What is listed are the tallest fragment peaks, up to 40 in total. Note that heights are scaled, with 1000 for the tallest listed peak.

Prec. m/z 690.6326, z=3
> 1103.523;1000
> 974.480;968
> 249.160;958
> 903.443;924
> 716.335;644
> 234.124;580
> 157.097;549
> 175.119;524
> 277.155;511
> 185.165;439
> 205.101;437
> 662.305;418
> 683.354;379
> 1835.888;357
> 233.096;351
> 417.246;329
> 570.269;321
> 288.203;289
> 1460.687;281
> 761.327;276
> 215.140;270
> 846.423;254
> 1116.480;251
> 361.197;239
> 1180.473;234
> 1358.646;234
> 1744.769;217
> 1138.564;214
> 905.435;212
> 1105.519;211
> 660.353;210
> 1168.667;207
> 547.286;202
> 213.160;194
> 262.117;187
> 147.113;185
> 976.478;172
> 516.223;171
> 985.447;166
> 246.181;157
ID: NFASYGHLM(ox)GEMPEEWR - 0.45; else NFASYGHLMGEM(ox)PEEWR - 0.40
The site of the modification is ambiguous.
Protein: Selenide, water dikinase (selD, A0A330GBC3)
Protein positions: 277-293
Measured neutral mass: 2068.876 Da
Peak identities under the best match: 716.335 -> y5, 234.124 -> a2, 175.119 -> y1, 1116.480 -> y9-CH4SO, 361.197 -> y2, 1180.473 -> y9, 1744.769 -> y15-CH4SO, 262.117 -> b2

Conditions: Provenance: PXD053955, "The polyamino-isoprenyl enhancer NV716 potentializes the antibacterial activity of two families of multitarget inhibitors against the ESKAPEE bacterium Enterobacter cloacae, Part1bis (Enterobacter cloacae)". The sample was taken from Enterobacter cloacae. Sample conditions: strain: ATCC 23355; material: cell lysate; extract: streptavidin enrichment of click-labelled proteins. Proteolysis: trypsin. Source instrument: Q Exactive Plus. Multiply charged fragments may be listed at their singly charged m/z, since the data were charge-deconvoluted.